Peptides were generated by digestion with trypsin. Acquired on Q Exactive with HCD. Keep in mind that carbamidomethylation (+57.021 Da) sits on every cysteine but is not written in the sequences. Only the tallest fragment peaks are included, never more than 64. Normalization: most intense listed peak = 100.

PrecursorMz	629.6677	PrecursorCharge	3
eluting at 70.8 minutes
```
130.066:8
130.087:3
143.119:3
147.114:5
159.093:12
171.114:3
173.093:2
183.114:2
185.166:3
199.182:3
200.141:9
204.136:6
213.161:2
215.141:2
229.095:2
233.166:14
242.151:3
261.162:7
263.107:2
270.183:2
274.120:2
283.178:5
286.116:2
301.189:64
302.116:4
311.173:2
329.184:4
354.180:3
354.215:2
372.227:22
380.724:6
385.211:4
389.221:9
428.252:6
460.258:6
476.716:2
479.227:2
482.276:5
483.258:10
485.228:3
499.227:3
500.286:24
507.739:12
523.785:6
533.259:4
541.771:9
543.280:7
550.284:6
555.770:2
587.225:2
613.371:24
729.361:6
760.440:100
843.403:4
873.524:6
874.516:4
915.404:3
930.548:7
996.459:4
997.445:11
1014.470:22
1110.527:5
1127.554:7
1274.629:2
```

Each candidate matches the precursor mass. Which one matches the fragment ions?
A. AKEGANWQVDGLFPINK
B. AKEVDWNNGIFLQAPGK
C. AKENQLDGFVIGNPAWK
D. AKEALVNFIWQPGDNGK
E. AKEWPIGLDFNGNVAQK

B.

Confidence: 0.99
Interpreted peaks:
m/z 130.087: y1-NH3
m/z 143.119: int GI-CO
m/z 147.114: y1
m/z 159.093: imm(W)
m/z 171.114: int GI
m/z 183.114: b2-NH3
m/z 200.141: b2
m/z 204.136: y2
m/z 229.095: int NN
m/z 233.166: int IF-CO
m/z 242.151: int LQ
m/z 261.162: int IF
m/z 274.120: int DW-CO
m/z 283.178: y3-H2O
m/z 286.116: int NNG
m/z 301.189: y3
m/z 302.116: int DW
m/z 311.173: b3-H2O
m/z 329.184: b3
m/z 354.180: int QAPG
m/z 354.215: y4-H2O
m/z 372.227: y4
m/z 380.724: y7++
m/z 389.221: int FLQ
m/z 428.252: b4
m/z 460.258: int FLQA
m/z 479.227: b8++
m/z 483.258: y5-NH3
m/z 499.227: b9-NH3++
m/z 500.286: y5
m/z 507.739: b9++
m/z 543.280: b5
m/z 555.770: b10-NH3++
m/z 613.371: y6
m/z 729.361: b6
m/z 760.440: y7
m/z 843.403: b7
m/z 873.524: y8
m/z 930.548: y9
m/z 996.459: b9-H2O
m/z 997.445: b9-NH3
m/z 1014.470: b9
m/z 1110.527: b10-NH3
m/z 1127.554: b10
m/z 1274.629: b11